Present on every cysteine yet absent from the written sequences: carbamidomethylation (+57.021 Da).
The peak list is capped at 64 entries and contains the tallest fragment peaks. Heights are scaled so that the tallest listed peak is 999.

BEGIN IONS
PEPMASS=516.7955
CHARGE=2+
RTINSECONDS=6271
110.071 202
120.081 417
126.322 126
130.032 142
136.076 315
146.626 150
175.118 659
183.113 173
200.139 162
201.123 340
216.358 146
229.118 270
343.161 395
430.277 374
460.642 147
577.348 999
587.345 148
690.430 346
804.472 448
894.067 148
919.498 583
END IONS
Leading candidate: IDNIFAALR (secure)
Mods: none | Formula: C47H77N13O13 | Explained intensity: 72% | Bond coverage: 6 of 8 | Source protein: tRNA-cytidine(32) 2-sulfurtransferase (ttcA, Q1LS06) | Residues the ladder does not order: A6-L8
Marked peaks: y1 (175.118); y4 (430.277); y5 (577.348); y6 (690.430); y7 (804.472); y8 (919.498); b2 (229.118); b3 (343.161); a2 (201.123); immonium F (120.081)

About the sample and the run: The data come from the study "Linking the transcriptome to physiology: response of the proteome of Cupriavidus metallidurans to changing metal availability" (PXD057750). The biological source of the sample is Cupriavidus metallidurans CH34. Sample conditions: medium: Tris-buffered mineral salt medium with sodium gluconate. Proteins were proteolysed with trypsin. Spectra were acquired by HCD fragmentation; the instrument was Orbitrap Exploris 480.